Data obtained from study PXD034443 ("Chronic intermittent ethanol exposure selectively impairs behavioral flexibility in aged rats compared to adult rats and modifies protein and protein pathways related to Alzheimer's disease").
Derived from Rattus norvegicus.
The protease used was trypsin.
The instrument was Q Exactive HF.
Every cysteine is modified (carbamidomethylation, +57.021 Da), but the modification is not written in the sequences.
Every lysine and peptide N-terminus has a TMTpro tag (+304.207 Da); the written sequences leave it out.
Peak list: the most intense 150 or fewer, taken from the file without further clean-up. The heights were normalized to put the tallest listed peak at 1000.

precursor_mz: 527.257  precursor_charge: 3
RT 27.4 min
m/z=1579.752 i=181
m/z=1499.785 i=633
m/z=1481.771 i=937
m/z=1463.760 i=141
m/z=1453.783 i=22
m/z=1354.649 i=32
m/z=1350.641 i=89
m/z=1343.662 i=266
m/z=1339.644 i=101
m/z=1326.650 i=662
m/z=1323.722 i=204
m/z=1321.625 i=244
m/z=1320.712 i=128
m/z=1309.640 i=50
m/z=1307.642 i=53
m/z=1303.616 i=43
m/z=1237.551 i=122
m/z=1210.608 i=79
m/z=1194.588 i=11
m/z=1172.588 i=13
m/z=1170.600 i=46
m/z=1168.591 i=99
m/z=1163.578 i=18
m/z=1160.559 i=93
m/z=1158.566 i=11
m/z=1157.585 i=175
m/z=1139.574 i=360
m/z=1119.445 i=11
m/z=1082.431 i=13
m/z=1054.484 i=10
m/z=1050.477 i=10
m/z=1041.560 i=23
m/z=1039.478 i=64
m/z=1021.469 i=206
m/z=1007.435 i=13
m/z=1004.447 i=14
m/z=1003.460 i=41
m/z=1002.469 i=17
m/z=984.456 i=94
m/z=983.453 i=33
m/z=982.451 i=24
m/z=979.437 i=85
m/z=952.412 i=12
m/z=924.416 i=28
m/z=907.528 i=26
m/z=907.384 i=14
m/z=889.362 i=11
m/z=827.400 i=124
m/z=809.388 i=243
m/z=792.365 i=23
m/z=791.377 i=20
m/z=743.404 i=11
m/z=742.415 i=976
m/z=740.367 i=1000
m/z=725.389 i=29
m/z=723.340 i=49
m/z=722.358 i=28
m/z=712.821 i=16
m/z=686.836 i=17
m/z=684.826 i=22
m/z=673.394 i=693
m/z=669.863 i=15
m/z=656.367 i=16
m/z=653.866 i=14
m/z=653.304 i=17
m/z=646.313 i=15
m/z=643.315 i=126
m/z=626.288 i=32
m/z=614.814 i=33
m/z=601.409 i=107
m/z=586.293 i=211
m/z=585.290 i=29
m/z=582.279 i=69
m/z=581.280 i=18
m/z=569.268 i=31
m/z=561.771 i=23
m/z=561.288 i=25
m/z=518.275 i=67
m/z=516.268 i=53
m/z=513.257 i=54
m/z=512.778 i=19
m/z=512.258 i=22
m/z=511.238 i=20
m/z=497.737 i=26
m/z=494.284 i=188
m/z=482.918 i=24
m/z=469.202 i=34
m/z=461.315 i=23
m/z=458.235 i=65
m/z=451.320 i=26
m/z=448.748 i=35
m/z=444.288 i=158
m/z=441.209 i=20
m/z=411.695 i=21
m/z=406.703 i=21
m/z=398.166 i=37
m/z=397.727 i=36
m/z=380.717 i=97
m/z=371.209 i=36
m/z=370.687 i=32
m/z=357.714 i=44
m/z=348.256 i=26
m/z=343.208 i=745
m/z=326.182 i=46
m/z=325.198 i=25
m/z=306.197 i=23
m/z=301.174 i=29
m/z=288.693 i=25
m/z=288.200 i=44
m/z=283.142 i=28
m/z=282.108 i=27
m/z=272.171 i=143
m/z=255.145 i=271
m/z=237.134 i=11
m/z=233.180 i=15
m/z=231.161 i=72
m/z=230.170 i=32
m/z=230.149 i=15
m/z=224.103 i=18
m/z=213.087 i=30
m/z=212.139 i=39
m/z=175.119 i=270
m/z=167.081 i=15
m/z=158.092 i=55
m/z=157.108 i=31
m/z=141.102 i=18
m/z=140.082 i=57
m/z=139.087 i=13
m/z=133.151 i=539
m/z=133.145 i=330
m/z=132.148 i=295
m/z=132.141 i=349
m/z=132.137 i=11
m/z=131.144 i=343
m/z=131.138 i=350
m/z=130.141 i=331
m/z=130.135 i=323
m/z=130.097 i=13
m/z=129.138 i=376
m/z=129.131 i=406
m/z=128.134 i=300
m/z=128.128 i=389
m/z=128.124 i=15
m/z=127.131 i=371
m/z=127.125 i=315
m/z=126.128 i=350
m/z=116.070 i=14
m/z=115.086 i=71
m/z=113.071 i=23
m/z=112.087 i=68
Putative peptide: RPDS[+79.9663]PGQDAPR
Est. probability: 99%
Not ruled out: none in contention
Mods: phosphorylation on S4
Molecular formula: C56[13C]7H104N19[15N]2O24P
Calculated monoisotopic mass: 1578.7476 Da
Share of listed intensity explained: 65%
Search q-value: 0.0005
Species: Rattus norvegicus
Measured neutral mass: 1578.749 Da
Fragment matches:
* 175.12 = y1
* 272.17 = y2
* 343.21 = y3
* 458.24 = y4
* 586.29 = y5
* 643.32 = y6
* 740.37 = y7
* 370.69 = y7²⁺
* 1119.45 = y10
* 461.32 = b1
* 231.16 = b1²⁺
* 673.39 = b3
* 497.74 = b6²⁺
* 561.77 = b7²⁺
* 1237.55 = b8
* 157.11 = y1-H2O
* 158.09 = y1-NH3
* 255.15 = y2-NH3
* 325.20 = y3-H2O
* 326.18 = y3-NH3
* 441.21 = y4-NH3
* 569.27 = y5-NH3
* 626.29 = y6-NH3
* 722.36 = y7-H2O
* 723.34 = y7-NH3
* 809.39 = y8-H3PO4
* 889.36 = y8-H2O
* 924.42 = y9-H3PO4
* 1021.47 = y10-H3PO4
* 511.24 = y10-H3PO4²⁺
* 656.37 = b3-NH3
* 742.42 = b4-H3PO4
* 411.70 = b4-H2O²⁺
* 448.75 = b6-H3PO4²⁺
* 512.78 = b7-H3PO4²⁺
* 1139.57 = b8-H3PO4
* 1210.61 = b9-H3PO4
* 1579.75 = p
* 213.09 = internal PD
* 283.14 = internal PGQ
* 398.17 = internal PGQD
* 469.20 = internal PGQDA
* 112.09 = immonium R-NH3
* 126.13 = tag reporter
* 127.13 = tag reporter
* 127.13 = tag reporter
* 128.12 = tag reporter
* 128.13 = tag reporter
* 128.13 = tag reporter
* 129.13 = tag reporter
* 129.14 = tag reporter
* 130.14 = tag reporter
* 130.14 = tag reporter
* 131.14 = tag reporter
* 131.14 = tag reporter
* 132.14 = tag reporter
* 132.14 = tag reporter
* 132.15 = tag reporter
* 133.15 = tag reporter
* 133.15 = tag reporter